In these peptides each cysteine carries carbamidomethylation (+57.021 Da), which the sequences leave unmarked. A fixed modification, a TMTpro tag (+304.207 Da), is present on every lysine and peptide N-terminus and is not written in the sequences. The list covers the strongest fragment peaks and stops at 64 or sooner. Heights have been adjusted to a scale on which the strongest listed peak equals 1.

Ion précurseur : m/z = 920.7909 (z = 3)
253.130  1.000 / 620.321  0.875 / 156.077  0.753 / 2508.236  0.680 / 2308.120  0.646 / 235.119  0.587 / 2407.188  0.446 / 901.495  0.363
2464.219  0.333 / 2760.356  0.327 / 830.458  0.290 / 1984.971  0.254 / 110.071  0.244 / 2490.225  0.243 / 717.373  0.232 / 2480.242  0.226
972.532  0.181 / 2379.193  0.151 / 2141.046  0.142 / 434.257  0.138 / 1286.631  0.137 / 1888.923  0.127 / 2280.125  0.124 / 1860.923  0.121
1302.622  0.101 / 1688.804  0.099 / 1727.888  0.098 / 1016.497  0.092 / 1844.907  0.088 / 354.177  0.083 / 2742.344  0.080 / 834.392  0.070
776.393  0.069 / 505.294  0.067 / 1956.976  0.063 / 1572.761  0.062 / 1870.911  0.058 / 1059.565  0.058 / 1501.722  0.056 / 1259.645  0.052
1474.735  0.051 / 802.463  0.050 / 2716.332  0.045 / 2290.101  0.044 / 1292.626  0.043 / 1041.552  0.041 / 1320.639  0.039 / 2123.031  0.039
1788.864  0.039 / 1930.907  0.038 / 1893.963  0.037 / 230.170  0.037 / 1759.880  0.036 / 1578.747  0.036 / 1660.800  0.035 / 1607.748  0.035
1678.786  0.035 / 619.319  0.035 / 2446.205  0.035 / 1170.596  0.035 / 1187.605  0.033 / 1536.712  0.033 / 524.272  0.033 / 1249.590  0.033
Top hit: EADPLAASEASQPRPCPPEVTPH (firm, 99%)
Mods: only the fixed ones; Elemental formula: C112[13C]7H187N31[15N]2O40S; Theoretical neutral mass: 2759.3509 Da; Error: -0.0 ppm; Explained intensity: 84%; Bonds covered: 17 of 22; Measured neutral mass: 2759.351 Da; Cleavage: one end was not made by the enzyme; Residues the ladder does not order: S11-Q12, P13-R14, P15-C16, P17-E19
Annotated peaks:
- imm H, 110.071
- y1, 156.077
- y2-H2O, 235.119
- y2, 253.130
- y3, 354.177
- b1, 434.257
- b2, 505.294
- internal-PPEVT, 524.272
- b3, 620.321
- b4, 717.373
- y7, 776.393
- a5, 802.463
- b5, 830.458
- b6, 901.495
- b7, 972.532
- b8-H2O, 1041.552
- b8, 1059.565
- b9-H2O, 1170.596
- b10, 1259.645
- y11, 1286.631
- b12, 1474.735
- y13, 1501.722
- y14, 1572.761
- b14, 1727.888
- y18, 1930.907
- a16, 1956.976
- b16, 1984.971
- y20-H2O, 2123.031
- y20, 2141.046
- a19, 2280.125
- b19-H2O, 2290.101
- b19, 2308.120
- a20, 2379.193
- b20, 2407.188
- a21, 2480.242
- b21-H2O, 2490.225
- b21, 2508.236
- p, 2760.356

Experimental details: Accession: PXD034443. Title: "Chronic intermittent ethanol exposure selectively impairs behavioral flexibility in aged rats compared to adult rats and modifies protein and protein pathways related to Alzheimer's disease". Source organism: Rattus norvegicus. The proteins were cleaved with trypsin. Run on Q Exactive HF.